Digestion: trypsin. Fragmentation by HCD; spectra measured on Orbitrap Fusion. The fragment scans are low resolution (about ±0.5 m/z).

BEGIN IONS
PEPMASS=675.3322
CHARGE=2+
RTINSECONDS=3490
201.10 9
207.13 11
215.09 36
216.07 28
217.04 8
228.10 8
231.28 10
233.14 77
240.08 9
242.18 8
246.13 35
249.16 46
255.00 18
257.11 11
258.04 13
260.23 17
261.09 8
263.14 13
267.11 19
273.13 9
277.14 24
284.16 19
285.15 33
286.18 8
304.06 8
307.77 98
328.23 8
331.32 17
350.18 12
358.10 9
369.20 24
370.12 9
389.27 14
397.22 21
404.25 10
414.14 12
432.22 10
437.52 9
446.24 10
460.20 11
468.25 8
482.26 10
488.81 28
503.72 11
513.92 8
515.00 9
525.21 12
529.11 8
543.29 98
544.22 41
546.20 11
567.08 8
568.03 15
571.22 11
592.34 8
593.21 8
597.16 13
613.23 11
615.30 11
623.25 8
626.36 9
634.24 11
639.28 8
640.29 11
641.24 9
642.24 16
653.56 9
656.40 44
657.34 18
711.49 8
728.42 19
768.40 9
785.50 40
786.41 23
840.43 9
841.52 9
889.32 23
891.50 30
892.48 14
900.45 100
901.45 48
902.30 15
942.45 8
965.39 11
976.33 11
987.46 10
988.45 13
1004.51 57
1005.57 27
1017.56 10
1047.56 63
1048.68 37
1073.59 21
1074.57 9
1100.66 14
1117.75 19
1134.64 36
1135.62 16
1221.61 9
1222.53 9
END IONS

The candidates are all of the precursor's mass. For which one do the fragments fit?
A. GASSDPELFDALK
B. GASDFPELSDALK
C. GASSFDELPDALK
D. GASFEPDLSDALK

C, namely GASSFDELPDALK. For the b and y ions, the match counts are 10 for A, 7 for B, 13 for C and 8 for D.

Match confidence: secure
Ion assignments:
b3 216.07
y2-H2O 242.18
y2 260.23
b4-H2O 285.15
y3 331.32
b5-H2O 432.22
y4 446.24
y5 543.29
y5 iso1 544.22
y10^2+ 568.03
y6-NH3 639.28
y6 656.40
y6 iso1 657.34
y7-NH3 768.40
y7 785.50
y7 iso1 786.41
y8 900.45
y8 iso1 901.45
y9 1047.56
y9 iso1 1048.68
y10 1134.64
y10 iso1 1135.62
y11 1221.61
y11 iso1 1222.53